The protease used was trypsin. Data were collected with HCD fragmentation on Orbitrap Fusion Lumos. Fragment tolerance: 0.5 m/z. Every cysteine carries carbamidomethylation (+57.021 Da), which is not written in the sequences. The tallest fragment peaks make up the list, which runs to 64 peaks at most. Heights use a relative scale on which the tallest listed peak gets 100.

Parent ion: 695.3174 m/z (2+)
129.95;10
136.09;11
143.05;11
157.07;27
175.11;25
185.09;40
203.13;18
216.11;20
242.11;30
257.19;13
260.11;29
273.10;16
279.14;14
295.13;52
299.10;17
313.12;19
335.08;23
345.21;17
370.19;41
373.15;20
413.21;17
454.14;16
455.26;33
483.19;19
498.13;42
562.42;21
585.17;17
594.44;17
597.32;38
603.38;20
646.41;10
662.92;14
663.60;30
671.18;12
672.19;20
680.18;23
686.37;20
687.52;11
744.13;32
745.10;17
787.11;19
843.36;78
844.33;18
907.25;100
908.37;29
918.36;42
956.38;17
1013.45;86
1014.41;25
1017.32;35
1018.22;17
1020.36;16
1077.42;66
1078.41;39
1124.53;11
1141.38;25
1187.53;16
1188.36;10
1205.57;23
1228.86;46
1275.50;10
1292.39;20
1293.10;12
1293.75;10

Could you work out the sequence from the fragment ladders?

Charge 2+ and m/z 695.3174 put the neutral mass of the precursor at 1388.620 Da.

y series from the C-terminal end, starting value H2O + H+ (19.018):
y1 175.11: +156.09 = R
y2 335.08: +159.97 = C(+57.02)
y3 498.13: +163.05 = Y
y4 597.32: +99.19 = V
y5 744.13: +146.81 = maybe F, or M(+15.99)
y6 907.25: +163.12 = Y
y7 1020.36: +113.11 = L/I
y8 1077.42: +57.06 = G
y9 1205.57: +128.15 = K/Q
y10 1292.39: +86.82 = S
Delta mass, final y ion to intact peptide (MH+): 97.24 = P

b fragments, read from the N-terminus, starting with one proton (1.007):
b2 185.09: +184.08 = perhaps A + L/I, or P + S (order unknown)
b3 313.12: +128.03 = K/Q
b4 370.19: +57.07 = G
b5 483.19: +113.00 = L/I
b6 646.41: +163.22 = Y

What the steps support is PS(K/Q)GLY<146.81>VYCR; they leave the rest open. L = Leu or Ile.

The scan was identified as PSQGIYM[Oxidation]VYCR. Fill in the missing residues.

M[Oxidation] weighs 147.035, for the gap of 146.81.
Its calculated mass is 1388.622 Da, and the precursor gives 1388.620.

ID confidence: 0.99
Ion assignments: 136.09 -> immonium Y; 157.07 -> a2 or y1-H2O; 175.11 -> y1; 185.09 -> b2; 295.13 -> b3-H2O; 313.12 -> b3; 335.08 -> y2; 370.19 -> b4; 454.14 -> y6++; 483.19 -> b5; 498.13 -> y3; 597.32 -> y4; 603.38 -> y9++; 646.41 -> b6; 686.37 -> precursor-H2O++; 744.13 -> y5; 745.10 -> y5 M+1; 907.25 -> y6; 908.37 -> y6 M+1; 1020.36 -> y7; 1077.42 -> y8; 1078.41 -> y8 M+1; 1205.57 -> y9; 1275.50 -> y10-NH3; 1292.39 -> y10